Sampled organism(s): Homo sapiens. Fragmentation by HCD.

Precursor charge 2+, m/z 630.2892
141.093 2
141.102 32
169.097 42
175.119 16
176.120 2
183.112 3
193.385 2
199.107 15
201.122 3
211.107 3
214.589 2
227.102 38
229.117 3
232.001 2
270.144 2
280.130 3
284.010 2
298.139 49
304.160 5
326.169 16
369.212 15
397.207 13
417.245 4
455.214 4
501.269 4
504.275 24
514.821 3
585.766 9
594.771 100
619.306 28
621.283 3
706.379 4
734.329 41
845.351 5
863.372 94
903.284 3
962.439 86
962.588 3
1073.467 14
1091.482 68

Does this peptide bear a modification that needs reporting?
No modifications to list.

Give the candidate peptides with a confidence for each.
  APEVEDDSLER [secure, 99%]

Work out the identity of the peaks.
y10++ 594.77, y7+ 863.37, y8+ 962.44, y9+ 1091.48, b3+ 298.14, b2+ 169.10, y6+ 734.33, PE internal 227.10, a2+ 141.10, y5+ 619.31, y4+ 504.28, y1+ 175.12, PEV internal 326.17, PE-CO internal 199.11, a4+ 369.21, y9-H2O+ 1073.47, b4+ 397.21, y10-H2O++ 585.77, y2+ 304.16, PEVE internal 455.21, y3+ 417.25, SL internal 201.12, b3-H2O+ 280.13, SL-H2O internal 183.11, EV internal 229.12, prec-H2O++ 621.28, EV-H2O internal 211.11, a3+ 270.14, y1+ isotope 176.12